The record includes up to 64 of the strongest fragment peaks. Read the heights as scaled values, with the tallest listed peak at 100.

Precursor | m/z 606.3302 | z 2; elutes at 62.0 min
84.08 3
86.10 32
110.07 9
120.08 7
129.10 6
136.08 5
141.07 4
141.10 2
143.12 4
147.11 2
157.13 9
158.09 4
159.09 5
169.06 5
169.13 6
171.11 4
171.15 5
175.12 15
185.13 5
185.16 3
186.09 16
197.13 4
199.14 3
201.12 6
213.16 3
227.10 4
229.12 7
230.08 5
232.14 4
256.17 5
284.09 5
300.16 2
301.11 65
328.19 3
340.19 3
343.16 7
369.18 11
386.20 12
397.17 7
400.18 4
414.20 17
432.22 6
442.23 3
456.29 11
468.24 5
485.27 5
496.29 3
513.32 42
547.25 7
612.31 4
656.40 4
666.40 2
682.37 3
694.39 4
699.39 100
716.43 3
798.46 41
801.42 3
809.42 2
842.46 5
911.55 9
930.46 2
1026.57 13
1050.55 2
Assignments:
ion	m/z
y6	699.39
b3	301.11
y5	513.32
y7	798.46
imm(L/I)	86.10
b4	414.20
b2	186.09
y1	175.12
y9	1026.57
a4	386.20
y4	456.29
y8	911.55
internal AI-CO	157.13
internal DL	229.12
b4-NH3	397.17
internal NDL	343.16
internal DL-CO	201.12
b3-NH3	284.09
internal ND	230.08
internal AI	185.13
imm(W)	159.09
b2-NH3	169.06
a2	158.09
internal LV-CO	185.16
y6-NH3	682.37
internal LV	213.16
internal DLV	328.19
internal NDLV	442.23
y5-NH3	496.29
Match: ANDLVWGPAIR (confidence 99%)
Modified residues: none; Formula: C55H86N16O15; Calculated monoisotopic mass: 1210.6459 Da; Mass error: -0.0 ppm; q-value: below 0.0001; Taxon: Paracoccus denitrificans; Neutral mass: 1210.646 Da; Stretches of unproven order: A1-N2, P8-I10

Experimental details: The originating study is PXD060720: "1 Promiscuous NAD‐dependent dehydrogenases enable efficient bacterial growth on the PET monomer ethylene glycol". Sample: Paracoccus denitrificans SD1. Sample details: material: cells. The digesting enzyme was trypsin. Instrument = Orbitrap Exploris 480; fragmentation = HCD.